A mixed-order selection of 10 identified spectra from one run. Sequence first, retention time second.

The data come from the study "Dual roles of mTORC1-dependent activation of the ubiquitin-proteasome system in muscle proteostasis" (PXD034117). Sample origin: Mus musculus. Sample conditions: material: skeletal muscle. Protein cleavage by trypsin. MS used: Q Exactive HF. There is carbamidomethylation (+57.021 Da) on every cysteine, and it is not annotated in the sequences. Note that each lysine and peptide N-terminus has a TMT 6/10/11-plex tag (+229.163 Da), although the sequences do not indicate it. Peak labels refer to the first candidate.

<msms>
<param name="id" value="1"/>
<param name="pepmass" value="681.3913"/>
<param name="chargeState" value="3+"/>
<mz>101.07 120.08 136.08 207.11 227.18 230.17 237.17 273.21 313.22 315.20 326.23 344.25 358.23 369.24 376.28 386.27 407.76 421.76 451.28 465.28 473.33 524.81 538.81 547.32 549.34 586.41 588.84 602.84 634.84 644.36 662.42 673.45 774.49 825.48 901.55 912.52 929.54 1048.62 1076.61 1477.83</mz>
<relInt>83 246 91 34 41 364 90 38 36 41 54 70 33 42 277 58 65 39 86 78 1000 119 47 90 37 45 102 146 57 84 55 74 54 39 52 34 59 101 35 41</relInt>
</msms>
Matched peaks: 376.28 = y1 +K; 473.33 = y2 +P; 237.17 = y2^2+; 586.41 = y3 +L; 673.45 = y4 +S; 774.49 = y5 +T; 386.27 = b1 +R; 634.84 = b8^2+; 929.54 = b6-CH4SO; 1076.61 = b7-CH4SO; 101.07 = imm Q; 120.08 = imm F; 136.08 = imm Y; 230.17 = cleaved tag
Rank 1: RPM(+15.99)LYSFQTSLPK
Match probability: 99%
Recorded at 50.7 min

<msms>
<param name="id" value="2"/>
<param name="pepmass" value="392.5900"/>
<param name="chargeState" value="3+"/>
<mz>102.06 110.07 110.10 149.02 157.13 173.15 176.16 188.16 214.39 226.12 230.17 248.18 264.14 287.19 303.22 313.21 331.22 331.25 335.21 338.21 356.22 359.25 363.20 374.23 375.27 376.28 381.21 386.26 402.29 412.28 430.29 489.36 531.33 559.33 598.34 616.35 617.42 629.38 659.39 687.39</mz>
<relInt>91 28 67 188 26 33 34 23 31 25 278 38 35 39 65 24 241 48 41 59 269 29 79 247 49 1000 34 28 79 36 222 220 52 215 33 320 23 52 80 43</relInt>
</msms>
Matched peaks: 376.28 = y1 +K; 489.36 = y2 +L; 617.42 = y4 +GA; 331.22 = b1 +T; 430.29 = b2 +V; 559.33 = b3 +E; 616.35 = b4 +G; 687.39 = b5 +A; 359.25 = y1-NH3; 412.28 = b2-H2O; 598.34 = b4-H2O; 303.22 = a1; 402.29 = a2; 531.33 = a3; 659.39 = a5; 102.06 = imm E; 230.17 = cleaved tag
Rank 1: TVEGALK
Match probability: 90%
Recorded at 33.9 min

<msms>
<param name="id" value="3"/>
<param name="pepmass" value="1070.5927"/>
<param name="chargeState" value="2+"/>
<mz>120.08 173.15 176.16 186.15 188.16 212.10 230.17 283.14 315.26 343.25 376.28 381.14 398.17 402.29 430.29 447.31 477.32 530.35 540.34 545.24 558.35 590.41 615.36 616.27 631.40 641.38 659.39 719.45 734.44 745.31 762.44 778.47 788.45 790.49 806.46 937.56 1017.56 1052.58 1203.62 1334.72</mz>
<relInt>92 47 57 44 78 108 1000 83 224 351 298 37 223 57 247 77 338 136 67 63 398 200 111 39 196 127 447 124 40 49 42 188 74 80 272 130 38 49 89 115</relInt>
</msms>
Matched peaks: 376.28 = y1 +K; 477.32 = y2 +T; 590.41 = y3 +I; 719.45 = y4 +E; 790.49 = y5 +A; 937.56 = y6 +F; 1052.58 = y7 +D; 1334.72 = y10 +PNA; 343.25 = b1 +L; 430.29 = b2 +S; 558.35 = b3 +Q; 659.39 = b4 +T; 806.46 = b5 +F; 1017.56 = b7 +PN; 1203.62 = b9 +AD; 540.34 = b3-H2O; 641.38 = b4-H2O; 788.45 = b5-H2O; 315.26 = a1; 402.29 = a2; 530.35 = a3; 631.40 = a4; 778.47 = a5; 212.10 = internal PN; 283.14 = internal PNA; 398.17 = internal PNAD; 545.24 = internal PNADF; 616.27 = internal PNADFA; 120.08 = imm F; 230.17 = cleaved tag
Rank 1: LSQTFPNADFAEITK
Match probability: 99%
Recorded at 76.7 min

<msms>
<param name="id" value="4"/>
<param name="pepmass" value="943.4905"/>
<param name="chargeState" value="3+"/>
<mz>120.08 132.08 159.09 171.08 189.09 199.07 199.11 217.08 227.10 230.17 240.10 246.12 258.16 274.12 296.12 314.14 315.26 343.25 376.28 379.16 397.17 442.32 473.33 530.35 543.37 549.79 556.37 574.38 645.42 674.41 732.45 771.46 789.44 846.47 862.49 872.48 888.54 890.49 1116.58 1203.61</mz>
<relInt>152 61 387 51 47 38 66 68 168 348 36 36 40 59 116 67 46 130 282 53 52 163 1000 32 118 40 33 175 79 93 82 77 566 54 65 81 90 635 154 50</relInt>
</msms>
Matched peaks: 376.28 = y1 +K; 473.33 = y2 +P; 574.38 = y3 +T; 645.42 = y4 +A; 732.45 = y5 +S; 888.54 = y7 +VG; 343.25 = b1 +L; 442.32 = b2 +V; 543.37 = b3 +T; 674.41 = b4 +M; 789.44 = b5 +D; 890.49 = b6 +T; 1116.58 = b8 +PE; 1203.61 = b9 +S; 556.37 = y3-H2O; 771.46 = y6-H2O; 872.48 = b6-H2O; 315.26 = a1; 862.49 = a6; 171.08 = internal ST-H2O; 189.09 = internal ST; 199.07 = internal DT-H2O; 199.11 = internal TP; 217.08 = internal DT; 227.10 = internal PE; 246.12 = internal SW-CO; 274.12 = internal SW; 296.12 = internal DTP-H2O; 314.14 = internal DTP; 120.08 = imm F; 159.09 = imm W; 230.17 = cleaved tag
Rank 1: LVTMDTPESTSEFSWVGSATPK
Match probability: 99%
Recorded at 81.3 min

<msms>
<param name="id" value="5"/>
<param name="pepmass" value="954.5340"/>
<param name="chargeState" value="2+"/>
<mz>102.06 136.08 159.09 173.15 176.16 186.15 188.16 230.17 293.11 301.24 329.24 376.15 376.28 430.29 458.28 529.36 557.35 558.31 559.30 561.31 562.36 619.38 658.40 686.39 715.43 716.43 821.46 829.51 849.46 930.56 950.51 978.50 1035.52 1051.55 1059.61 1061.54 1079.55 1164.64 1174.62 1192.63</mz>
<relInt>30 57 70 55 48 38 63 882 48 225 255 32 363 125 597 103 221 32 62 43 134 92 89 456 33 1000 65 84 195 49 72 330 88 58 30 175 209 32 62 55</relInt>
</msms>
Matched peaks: 376.28 = y1 +K; 562.36 = y2 +W; 619.38 = y3 +G; 716.43 = y4 +P; 829.51 = y5 +L; 930.56 = y6 +T; 1059.61 = y7 +E; 329.24 = b1 +V; 458.28 = b2 +E; 557.35 = b3 +V; 686.39 = b4 +E; 849.46 = b5 +Y; 978.50 = b6 +E; 1079.55 = b7 +T; 1192.63 = b8 +L; 1061.54 = b7-H2O; 1174.62 = b8-H2O; 301.24 = a1; 430.29 = a2; 529.36 = a3; 658.40 = a4; 821.46 = a5; 950.51 = a6; 1051.55 = a7; 1164.64 = a8; 293.11 = internal EY; 102.06 = imm E; 136.08 = imm Y; 159.09 = imm W; 230.17 = cleaved tag
Rank 1: VEVEYETLPGWK
Match probability: 99%
Recorded at 71.4 min

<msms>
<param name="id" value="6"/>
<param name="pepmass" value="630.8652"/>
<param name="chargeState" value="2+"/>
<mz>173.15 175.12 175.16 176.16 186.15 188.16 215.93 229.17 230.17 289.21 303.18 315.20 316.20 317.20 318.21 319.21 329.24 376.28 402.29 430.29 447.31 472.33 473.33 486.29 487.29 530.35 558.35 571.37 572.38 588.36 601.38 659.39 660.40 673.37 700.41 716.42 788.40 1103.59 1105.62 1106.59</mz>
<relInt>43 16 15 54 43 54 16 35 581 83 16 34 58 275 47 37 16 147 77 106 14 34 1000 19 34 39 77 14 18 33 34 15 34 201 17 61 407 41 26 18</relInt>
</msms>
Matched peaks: 376.28 = y1 +K; 473.33 = y2 +P; 588.36 = y3 +D; 317.20 = b1 +S; 430.29 = b2 +L; 558.35 = b3 +Q; 673.37 = b4 +D; 788.40 = b5 +D; 289.21 = a1; 402.29 = a2; 530.35 = a3; 230.17 = cleaved tag
Rank 1: SLQDDPK
Match probability: 99%
Recorded at 27.1 min

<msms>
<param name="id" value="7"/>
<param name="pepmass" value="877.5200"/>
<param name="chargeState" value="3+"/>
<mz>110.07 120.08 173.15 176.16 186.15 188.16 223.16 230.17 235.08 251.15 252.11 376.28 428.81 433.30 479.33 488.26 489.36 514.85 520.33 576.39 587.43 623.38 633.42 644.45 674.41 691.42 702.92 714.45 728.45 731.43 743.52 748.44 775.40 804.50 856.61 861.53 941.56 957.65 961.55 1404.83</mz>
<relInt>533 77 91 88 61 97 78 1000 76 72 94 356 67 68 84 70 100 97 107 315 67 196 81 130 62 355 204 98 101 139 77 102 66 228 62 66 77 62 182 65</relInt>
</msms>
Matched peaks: 376.28 = y1 +K; 489.36 = y2 +L; 576.39 = y3 +S; 691.42 = y4 +D; 804.50 = y5 +L; 941.56 = y6 +H; 587.43 = b1 +K; 674.41 = b8^2+; 961.55 = b13-H2O^2+; 110.07 = imm H; 120.08 = imm F; 230.17 = cleaved tag
Rank 1: KVITAFNDDLNHLDSLK
Match probability: 90%
Recorded at 65.8 min

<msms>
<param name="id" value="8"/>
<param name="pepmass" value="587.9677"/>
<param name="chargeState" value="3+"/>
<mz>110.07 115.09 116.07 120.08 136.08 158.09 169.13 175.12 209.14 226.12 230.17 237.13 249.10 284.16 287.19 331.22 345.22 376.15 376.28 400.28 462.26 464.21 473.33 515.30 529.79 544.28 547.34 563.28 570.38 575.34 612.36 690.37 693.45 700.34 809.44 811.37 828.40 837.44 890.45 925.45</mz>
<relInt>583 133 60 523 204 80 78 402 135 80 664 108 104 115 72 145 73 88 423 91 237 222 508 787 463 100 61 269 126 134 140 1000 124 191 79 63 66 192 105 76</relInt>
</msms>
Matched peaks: 175.12 = y1 +R; 464.21 = y4 +SSD; 563.28 = y5 +V; 700.34 = y6 +H; 828.40 = y7 +Q; 925.45 = y8 +P; 331.22 = b1 +T; 462.26 = b2 +M; 575.34 = b3 +L; 690.37 = b4 +D; 837.44 = b5 +F; 158.09 = y1-NH3; 811.37 = y7-NH3; 547.34 = a3; 809.44 = a5; 209.14 = internal HV-CO; 226.12 = internal PQ; 237.13 = internal HV; 110.07 = imm H; 120.08 = imm F; 230.17 = cleaved tag
Rank 1: TMLDFPQHVSSDR
Match probability: 99%
Recorded at 47.5 min

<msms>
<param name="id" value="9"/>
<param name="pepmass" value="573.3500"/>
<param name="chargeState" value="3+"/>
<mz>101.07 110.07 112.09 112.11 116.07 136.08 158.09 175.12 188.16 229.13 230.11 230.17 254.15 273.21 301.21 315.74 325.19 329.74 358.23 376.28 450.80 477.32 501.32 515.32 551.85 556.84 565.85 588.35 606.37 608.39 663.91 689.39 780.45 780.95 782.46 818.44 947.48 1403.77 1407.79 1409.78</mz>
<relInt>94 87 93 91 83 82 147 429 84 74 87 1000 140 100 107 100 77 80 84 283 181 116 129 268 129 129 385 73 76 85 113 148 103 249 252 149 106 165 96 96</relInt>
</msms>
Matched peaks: 175.12 = y1 +R; 588.35 = y5; 689.39 = y6 +T; 818.44 = y7 +E; 947.48 = y8 +E; 301.21 = b1 +A; 329.74 = b2^2+ +K; 450.80 = b4^2+ +LE; 515.32 = b5^2+ +E; 565.85 = b6^2+ +T; 158.09 = y1-NH3; 229.13 = y2-NH3; 556.84 = b6-H2O^2+; 663.91 = b8-H2O^2+; 273.21 = a1; 101.07 = imm Q; 112.09 = imm R-NH3; 230.17 = cleaved tag
Rank 1: AKLEETITQAR
Match probability: 99%
Recorded at 40.5 min

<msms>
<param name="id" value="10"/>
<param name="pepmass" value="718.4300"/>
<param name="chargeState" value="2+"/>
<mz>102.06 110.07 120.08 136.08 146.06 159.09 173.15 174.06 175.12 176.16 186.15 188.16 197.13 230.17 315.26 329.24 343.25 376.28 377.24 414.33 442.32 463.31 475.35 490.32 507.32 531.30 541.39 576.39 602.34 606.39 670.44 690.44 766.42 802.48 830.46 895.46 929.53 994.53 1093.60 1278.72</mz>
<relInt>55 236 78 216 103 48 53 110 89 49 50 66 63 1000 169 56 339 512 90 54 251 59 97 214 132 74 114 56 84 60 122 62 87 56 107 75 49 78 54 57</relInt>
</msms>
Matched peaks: 376.28 = y1 +K; 507.32 = y2 +M; 606.39 = y3 +V; 766.42 = y4 +C; 895.46 = y5 +E; 994.53 = y6 +V; 1093.60 = y7 +V; 343.25 = b1 +L; 442.32 = b2 +V; 541.39 = b3 +V; 670.44 = b4 +E; 830.46 = b5 +C; 929.53 = b6 +V; 315.26 = a1; 414.33 = a2; 802.48 = a5; 102.06 = imm E; 230.17 = cleaved tag
Rank 1: LVVECVMK
Match probability: 99%
Recorded at 65.0 min